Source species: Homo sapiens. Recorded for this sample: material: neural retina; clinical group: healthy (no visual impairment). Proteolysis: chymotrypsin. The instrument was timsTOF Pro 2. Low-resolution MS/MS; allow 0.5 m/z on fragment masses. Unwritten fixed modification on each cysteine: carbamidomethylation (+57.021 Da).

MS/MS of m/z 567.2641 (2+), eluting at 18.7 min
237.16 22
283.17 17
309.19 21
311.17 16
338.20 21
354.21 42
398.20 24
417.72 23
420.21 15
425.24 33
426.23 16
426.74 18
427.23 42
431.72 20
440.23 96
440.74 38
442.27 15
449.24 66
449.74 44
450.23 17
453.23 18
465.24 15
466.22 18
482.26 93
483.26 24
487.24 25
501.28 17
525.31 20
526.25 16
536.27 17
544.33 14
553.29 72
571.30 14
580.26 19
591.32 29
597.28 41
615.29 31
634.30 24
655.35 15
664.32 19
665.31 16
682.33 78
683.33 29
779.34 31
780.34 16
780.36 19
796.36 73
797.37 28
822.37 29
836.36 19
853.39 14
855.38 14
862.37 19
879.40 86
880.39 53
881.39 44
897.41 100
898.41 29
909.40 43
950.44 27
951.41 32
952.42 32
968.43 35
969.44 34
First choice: GPQAQAENTAF - confident, 99%
Modified residues: none
Chemical formula: C48H72N14O18
Calculated monoisotopic mass: 1132.5149 Da
Error: -1.1 ppm
Cleavages seen: 8 of 10
From protein: Retinaldehyde-binding protein 1 (RLBP1, P12271)
Location: 307-317
Organism: Homo sapiens
Stretches of unproven order: G1-Q3
Peak identities:
237.16 22 y(2)
283.17 17 b(3)
309.19 21 ?
311.17 16 ?
338.20 21 y(3)
354.21 42 b(4)
398.20 24 ?
417.72 23 ?
420.21 15 ?
425.24 33 ?
426.23 16 ?
426.74 18 ?
427.23 42 ?
431.72 20 ?
440.23 96 ?
440.74 38 ?
442.27 15 ?
449.24 66 ?
449.74 44 ?
450.23 17 ?
453.23 18 ?
465.24 15 b(5)-NH3
466.22 18 ?
482.26 93 b(5)
483.26 24 b(5) 13C
487.24 25 ?
501.28 17 ?
525.31 20 a(6)
526.25 16 ?
536.27 17 b(6)-NH3
544.33 14 ?
553.29 72 b(6)
571.30 14 ?
580.26 19 ?
591.32 29 ?
597.28 41 ?
615.29 31 ?
634.30 24 y(6)-H2O
655.35 15 ?
664.32 19 b(7)-H2O
665.31 16 ?
682.33 78 b(7)
683.33 29 b(7) 13C
779.34 31 ?
780.34 16 ?
780.36 19 y(7)
796.36 73 b(8)
797.37 28 b(8) 13C
822.37 29 ?
836.36 19 ?
853.39 14 ?
855.38 14 ?
862.37 19 ?
879.40 86 b(9)-H2O
880.39 53 b(9)-H2O 13C
881.39 44 ?
897.41 100 b(9)
898.41 29 b(9) 13C
909.40 43 ?
950.44 27 b(10)-H2O
951.41 32 ?
952.42 32 ?
968.43 35 b(10)
969.44 34 ?